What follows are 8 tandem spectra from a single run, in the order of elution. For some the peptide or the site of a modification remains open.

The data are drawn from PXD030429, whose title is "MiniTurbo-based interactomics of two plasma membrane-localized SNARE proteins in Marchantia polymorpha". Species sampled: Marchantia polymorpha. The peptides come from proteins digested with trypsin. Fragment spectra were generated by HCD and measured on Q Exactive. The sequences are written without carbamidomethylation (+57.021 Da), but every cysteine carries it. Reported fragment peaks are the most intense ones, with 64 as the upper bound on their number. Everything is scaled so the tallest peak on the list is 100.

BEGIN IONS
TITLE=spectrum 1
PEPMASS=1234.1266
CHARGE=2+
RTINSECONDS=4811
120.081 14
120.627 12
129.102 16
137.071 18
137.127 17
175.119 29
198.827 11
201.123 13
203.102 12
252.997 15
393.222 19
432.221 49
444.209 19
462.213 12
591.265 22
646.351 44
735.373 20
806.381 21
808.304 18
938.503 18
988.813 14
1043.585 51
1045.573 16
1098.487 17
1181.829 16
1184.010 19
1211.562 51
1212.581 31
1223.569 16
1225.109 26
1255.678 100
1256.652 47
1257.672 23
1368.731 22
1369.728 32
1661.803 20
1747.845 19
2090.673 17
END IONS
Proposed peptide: SSSSLEKSYELPDGQVITIGAER isolated at M+1 (confidence 0.90)
Fragment matches:
ion	m/z
y12+	1255.678
b11+	1211.562
y10+	1043.585
y4+	432.221
y6+	646.351
y13+ isotope	1369.728
y1+	175.119
parent-NH3++	1225.109
b6+	591.265
y13+	1368.731
b8+	806.381
b5-H2O+	444.209
y17++	938.503
b10+	1098.487
int SL	201.123
b5+	462.213

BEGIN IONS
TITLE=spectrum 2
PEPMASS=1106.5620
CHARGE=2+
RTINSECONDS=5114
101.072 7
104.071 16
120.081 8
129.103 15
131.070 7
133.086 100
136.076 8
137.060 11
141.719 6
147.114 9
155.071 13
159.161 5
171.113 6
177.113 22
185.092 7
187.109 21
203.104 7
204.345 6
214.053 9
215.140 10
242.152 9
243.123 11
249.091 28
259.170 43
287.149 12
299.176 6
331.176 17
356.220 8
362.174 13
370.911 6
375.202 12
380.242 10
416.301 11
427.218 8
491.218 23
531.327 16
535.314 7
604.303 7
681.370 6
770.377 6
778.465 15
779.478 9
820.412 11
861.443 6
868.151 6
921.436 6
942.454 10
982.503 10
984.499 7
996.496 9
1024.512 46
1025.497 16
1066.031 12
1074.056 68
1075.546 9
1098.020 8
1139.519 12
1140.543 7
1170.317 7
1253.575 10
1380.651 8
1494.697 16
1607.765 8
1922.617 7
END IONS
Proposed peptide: TM[+15.9949]LELLN[+0.9840]QLDGFSSDDRIK (confidence 0.45); else TM[+15.9949]LELLNQLDGFSSDDRIK isolated at M+1 (confidence 0.25); else TM[+15.9949]LELLNQ[+0.9840]LDGFSSDDRIK (confidence 0.20)
Deamidation and a 13C precursor both add about 1 Da.
Fragment matches, taking the likeliest candidate:
ion	m/z
y9+	1024.512
b2+	249.091
b4+	491.218
y4+	531.327
y1-H2O+	129.103
b3+	362.174
y10+	1139.519
y3+	416.301
y7+	820.412
b8-H2O+	942.454
y17++	982.503
y1+	147.114
b4-CH4SO+	427.218
parent-NH3++	1098.020
int LEL	356.220
Imm-F	120.081
Imm-Q	101.072
b2-CH4SO+	185.092
b5+	604.303
y15++	861.443

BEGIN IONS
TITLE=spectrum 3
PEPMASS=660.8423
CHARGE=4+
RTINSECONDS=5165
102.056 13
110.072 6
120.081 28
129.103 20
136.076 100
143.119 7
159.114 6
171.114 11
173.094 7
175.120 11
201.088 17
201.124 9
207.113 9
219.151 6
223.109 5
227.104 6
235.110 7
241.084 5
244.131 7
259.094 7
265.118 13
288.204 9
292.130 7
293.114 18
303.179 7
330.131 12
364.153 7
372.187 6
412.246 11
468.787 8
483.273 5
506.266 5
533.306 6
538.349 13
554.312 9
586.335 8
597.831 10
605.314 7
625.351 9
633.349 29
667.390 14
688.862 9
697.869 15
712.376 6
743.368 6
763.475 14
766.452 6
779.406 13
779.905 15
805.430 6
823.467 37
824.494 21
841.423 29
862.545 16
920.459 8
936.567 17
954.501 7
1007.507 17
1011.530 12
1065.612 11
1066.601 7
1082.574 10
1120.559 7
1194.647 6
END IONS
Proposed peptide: VFVHAASEIGAYEAEEIGVEHLLR isolated at M+1 (confidence 0.99)
Fragment matches:
ion	m/z
Imm-Y	136.076
b8+	841.423
y11++	633.349
Imm-F	120.081
int YE	293.114
y8+	936.567
int EA	201.088
y13++ isotope	779.905
y12++	697.869
y5+	667.390
int YE-CO	265.118
y4+	538.349
Imm-E	102.056
y13++	779.406
int EAE	330.131
b10+	1011.530
y1+	175.120
y9+	1065.612
int IG	171.114
y7++	412.246
y10++	597.831
b11+	1082.574
b6+	625.351
int AY-CO	207.113
b5+	554.312
y2+	288.204
y12-H2O++	688.862
y8++	468.787
int AYE	364.153
b9+	954.501
int GAY	292.130
int IG-CO	143.119
int EE	259.094
int AY	235.110
int EA-CO	173.094
y10+	1194.647
Imm-H	110.072
y6+	766.452
y9++	533.306
a2+	219.151
b7+	712.376
b4+	483.273
b10++	506.266
int EE-H2O	241.084

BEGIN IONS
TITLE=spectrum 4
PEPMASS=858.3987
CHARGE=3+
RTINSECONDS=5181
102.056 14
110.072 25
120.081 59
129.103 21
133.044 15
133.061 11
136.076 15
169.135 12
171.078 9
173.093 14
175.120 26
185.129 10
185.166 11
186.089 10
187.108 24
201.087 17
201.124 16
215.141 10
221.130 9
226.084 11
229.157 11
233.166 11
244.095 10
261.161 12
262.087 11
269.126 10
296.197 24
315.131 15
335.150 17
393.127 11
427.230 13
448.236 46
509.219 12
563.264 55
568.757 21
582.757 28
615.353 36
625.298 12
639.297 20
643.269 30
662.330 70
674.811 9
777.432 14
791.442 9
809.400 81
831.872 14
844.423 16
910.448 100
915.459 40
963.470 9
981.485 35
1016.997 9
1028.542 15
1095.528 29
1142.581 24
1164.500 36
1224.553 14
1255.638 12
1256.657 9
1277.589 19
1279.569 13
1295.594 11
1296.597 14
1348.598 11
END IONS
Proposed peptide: CTMLHPGYGFLAENATFVDICR isolated at M+1 (confidence 0.99)
Fragment matches:
ion	m/z
y7+	910.448
y6+	809.400
y5+	662.330
Imm-F	120.081
y4+	563.264
y3+	448.236
b10+	1164.500
y8+	981.485
b5+	643.269
y9+	1095.528
b10++	582.757
y1+	175.120
Imm-H	110.072
b11++	639.297
b11+	1277.589
int AE	201.087
y2+	335.150
Imm-Y	136.076
int AEN	315.131
a1+	133.044
Imm-E	102.056
int AT	173.093
y10+	1224.553
b15++	831.872
y11+ isotope	1296.597
int FL	261.161
b9++	509.219
int FL-CO	233.166
b3+	393.127
b2+	262.087
int EN-H2O	226.084
y11+	1295.594
int EN	244.095
int LA	185.129
int NA	186.089
y8-H2O+	963.470
b12++	674.811

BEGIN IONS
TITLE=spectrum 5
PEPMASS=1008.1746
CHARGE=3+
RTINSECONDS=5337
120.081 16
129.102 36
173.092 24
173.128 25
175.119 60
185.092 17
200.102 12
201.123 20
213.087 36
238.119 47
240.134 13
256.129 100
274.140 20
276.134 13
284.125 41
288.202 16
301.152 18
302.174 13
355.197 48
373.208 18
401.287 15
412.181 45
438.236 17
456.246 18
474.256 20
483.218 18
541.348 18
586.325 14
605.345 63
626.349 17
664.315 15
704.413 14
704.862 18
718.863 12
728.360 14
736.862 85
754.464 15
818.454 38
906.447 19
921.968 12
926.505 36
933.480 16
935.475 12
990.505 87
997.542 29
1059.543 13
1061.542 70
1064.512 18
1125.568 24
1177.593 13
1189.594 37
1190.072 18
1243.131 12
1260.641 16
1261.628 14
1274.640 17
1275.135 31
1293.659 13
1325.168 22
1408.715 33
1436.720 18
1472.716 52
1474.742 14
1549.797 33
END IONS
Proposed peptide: ATTVTGLEMFQKELPDAQAGDNVGM[+15.9949]LLR isolated at M+1 (confidence 0.99)
Fragment matches:
ion	m/z
b3-H2O+	256.129
y9+	990.505
y14++	736.862
y10+	1061.542
y5+	605.345
y1+	175.119
y14+	1472.716
b4-H2O+	355.197
int PDAQ	412.181
int PDA	284.125
y7+	818.454
y11+	1189.594
y9-CH4SO+	926.505
int PD	213.087
b14+	1549.797
a13+	1408.715
y23++ isotope	1275.135
y10-CH4SO+	997.542
int TV-CO	173.128
b2+	173.092
y24++	1325.168
b3+	274.140
int TV	201.123
b5+	474.256
y5-CH4SO+	541.348
y14-CH4SO++	704.862
b5-H2O+	456.246
int PDAQA	483.218
b4+	373.208
b13+	1436.720
y23++	1274.640
b7-H2O+	626.349
int PD-CO	185.092
Imm-F	120.081
y12+	1260.641
y8+	933.480
y2+	288.202
y3+	401.287
y6+	704.413
int FQ	276.134
y19++	1059.543
int TTV	302.174
b13++	718.863
y17++	921.968
int AQ	200.102

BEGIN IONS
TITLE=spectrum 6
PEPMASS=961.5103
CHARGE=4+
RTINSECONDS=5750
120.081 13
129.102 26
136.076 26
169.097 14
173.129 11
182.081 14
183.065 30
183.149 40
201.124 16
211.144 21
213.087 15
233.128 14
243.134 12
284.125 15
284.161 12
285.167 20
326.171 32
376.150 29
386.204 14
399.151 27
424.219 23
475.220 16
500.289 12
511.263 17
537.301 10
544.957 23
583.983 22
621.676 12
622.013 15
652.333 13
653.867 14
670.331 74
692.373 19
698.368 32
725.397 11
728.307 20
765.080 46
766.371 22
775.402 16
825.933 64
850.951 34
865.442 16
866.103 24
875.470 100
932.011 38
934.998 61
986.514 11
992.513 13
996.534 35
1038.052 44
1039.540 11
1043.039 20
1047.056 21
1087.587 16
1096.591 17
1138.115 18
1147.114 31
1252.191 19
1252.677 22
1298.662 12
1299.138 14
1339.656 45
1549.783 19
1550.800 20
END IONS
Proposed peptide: RQPEGPKPGFVLGESAVLETVTPIPYDVVNDLKGGY isolated at M+1 (confidence 0.90)
Fragment matches:
ion	m/z
b17++	875.470
y12++	670.331
b16++	825.933
b22+++	765.080
y12+	1339.656
b20-H2O++	1038.052
int PI-CO	183.149
b18++	932.011
b19++	996.534
b20+++	698.368
b22++	1147.114
int PYD	376.150
Imm-Y	136.076
y4+	424.219
y7+	766.371
b17+++	583.983
int PI	211.144
b20++	1047.056
b2+	285.167
y14+	1549.783
b24++	1252.191
b22-H2O++	1138.115
b4+	511.263
b21++	1096.591
b21-H2O++	1087.587
y14++	775.402
int PYDV	475.220
int TV	201.124
y8+	865.442
b18+++ isotope	622.013
int PEG	284.125
b12++	653.867
y1+	182.081
y6+	652.333
Imm-F	120.081
int LE	243.134
b18+++	621.676
int TV-CO	173.129
y5+	537.301

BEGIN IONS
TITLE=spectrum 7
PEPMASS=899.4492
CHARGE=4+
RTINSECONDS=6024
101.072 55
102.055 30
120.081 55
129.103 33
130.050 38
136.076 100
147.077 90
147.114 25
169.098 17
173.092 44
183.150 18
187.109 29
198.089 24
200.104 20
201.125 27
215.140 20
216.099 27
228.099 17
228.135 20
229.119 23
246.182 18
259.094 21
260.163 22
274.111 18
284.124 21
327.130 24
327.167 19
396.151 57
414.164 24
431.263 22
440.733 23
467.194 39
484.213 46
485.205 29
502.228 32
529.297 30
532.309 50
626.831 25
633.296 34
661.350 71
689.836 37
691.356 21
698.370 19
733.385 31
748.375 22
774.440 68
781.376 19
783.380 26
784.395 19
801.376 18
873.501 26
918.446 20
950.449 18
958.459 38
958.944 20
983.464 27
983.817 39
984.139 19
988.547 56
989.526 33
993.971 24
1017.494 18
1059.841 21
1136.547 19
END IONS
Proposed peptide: no reliable match

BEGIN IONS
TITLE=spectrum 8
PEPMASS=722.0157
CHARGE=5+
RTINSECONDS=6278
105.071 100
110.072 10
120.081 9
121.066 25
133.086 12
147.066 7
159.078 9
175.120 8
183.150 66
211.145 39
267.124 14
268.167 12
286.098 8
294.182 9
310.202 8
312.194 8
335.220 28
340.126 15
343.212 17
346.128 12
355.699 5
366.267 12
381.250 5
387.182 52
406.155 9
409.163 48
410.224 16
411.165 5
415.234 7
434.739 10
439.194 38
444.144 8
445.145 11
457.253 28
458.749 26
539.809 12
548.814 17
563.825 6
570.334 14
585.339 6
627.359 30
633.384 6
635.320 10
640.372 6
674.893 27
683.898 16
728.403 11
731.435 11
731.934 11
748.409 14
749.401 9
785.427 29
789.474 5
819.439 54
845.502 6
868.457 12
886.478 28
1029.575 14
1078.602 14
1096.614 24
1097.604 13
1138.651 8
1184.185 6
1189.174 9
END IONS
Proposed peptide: DSHVPVLAPLPIGFAVFLVHLATIPITGTGINPAR isolated at M+2 (confidence 0.99)
Fragment matches:
ion	m/z
int PL-CO	183.150
b8+	819.439
int PL	211.145
b4+	439.194
y6+	627.359
y8+	785.427
y4+	457.253
y9+	886.478
b9++	458.749
y11+	1096.614
y3+	343.212
y11++	548.814
b8++	410.224
b3+	340.126
y5+	570.334
y11-H2O+	1078.602
b7+	748.409
b10+	1029.575
int PIG	268.167
y9-H2O+	868.457
y11-H2O++	539.809
y7+	728.403
b6+	635.320
y9-H2O++	434.739
Imm-H	110.072
int TIP-H2O	294.182
b23-H2O++	1189.174
Imm-F	120.081
int TG	159.078
int TIP	312.194
b22-H2O++	1138.651
y1+	175.120
int PIGF	415.234
int PIGFAV	585.339
b11++	563.825
y7-H2O++	355.699
int PVLA	381.250